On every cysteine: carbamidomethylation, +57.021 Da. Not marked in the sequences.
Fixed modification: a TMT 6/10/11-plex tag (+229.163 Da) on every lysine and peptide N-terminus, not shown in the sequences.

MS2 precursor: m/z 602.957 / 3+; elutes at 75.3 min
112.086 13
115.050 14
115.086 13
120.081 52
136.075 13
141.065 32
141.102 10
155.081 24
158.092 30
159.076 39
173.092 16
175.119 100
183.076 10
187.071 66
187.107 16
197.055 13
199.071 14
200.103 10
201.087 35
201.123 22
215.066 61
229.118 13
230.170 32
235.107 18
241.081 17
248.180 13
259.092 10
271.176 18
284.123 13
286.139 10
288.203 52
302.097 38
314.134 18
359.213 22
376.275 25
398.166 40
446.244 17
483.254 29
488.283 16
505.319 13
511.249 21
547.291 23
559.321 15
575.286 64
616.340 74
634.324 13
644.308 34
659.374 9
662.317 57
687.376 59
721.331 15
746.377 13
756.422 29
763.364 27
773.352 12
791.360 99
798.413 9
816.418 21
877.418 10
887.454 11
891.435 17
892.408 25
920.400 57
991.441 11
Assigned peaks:
| m/z | ion |
|---|---|
| 175.119 | y1+ |
| 288.203 | y2+ |
| 488.283 | y4+ |
| 559.321 | y5+ |
| 616.340 | y6+ |
| 687.376 | y7+ |
| 816.418 | y8+ |
| 887.454 | y9+ |
| 359.213 | b1+ |
| 446.244 | b2+ |
| 575.286 | b3+ |
| 662.317 | b4+ |
| 791.360 | b5+ |
| 920.400 | b6+ |
| 991.441 | b7+ |
| 158.092 | y1-NH3+ |
| 271.176 | y2-NH3+ |
| 798.413 | y8-H2O+ |
| 644.308 | b4-H2O+ |
| 773.352 | b5-H2O+ |
| 547.291 | a3+ |
| 634.324 | a4+ |
| 763.364 | a5+ |
| 892.408 | a6+ |
| 173.092 | internal EA-CO |
| 183.076 | internal EA-H2O |
| 200.103 | internal AGA |
| 201.087 | internal EA |
| 241.081 | internal EE-H2O |
| 259.092 | internal EE |
| 112.086 | imm R-NH3 |
| 230.170 | intact tag |
First choice: ESESEEAEAGAAELR, 0.99
Modified residues: only the fixed ones
Calculated mass: 1805.8482 Da
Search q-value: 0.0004
Taxon: Homo sapiens
Order not shown by the fragments: A12-E13

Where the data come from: The sample was prepared from Homo sapiens. Cleaved with trypsin. MS used: Q Exactive.